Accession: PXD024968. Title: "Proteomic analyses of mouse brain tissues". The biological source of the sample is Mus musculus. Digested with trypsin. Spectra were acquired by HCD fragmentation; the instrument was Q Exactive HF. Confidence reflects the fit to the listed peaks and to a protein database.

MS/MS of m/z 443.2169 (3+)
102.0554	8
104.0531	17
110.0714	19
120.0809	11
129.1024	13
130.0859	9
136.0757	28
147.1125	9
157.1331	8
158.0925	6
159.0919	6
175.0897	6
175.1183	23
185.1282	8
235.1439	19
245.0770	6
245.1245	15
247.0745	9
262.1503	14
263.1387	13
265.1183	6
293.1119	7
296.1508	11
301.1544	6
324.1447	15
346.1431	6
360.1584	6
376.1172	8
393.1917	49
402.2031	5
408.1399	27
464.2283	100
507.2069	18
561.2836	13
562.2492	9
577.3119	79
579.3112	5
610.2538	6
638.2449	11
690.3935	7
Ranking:
1) VYEDMILAMSR (very high, 99%)
Formula: C57H94N14O18S2
Precursor mass error: -1.7 ppm
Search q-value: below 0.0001
From protein: Myomesin 2 (Myom2, Q14BI5)
Residues: 1219-1229
Order taken from the database: V1-Y2, E3-D4
Peak labels:
102.06	immonium E
104.05	immonium M
136.08	immonium Y
157.13	int. LA-CO
158.09	y1-NH3
175.12	y1
185.13	int. LA
235.14	a2
245.08	int. ED
245.12	b2-H2O
247.07	int. DM
262.15	y2
263.14	b2
265.12	int. YE-CO
293.11	int. YE
360.16	int. DMI
376.12	int. EDM
393.19	y3
408.14	int. YED
464.23	y4
507.21	b4
577.31	y5
610.25	a5
638.24	b5
690.39	y6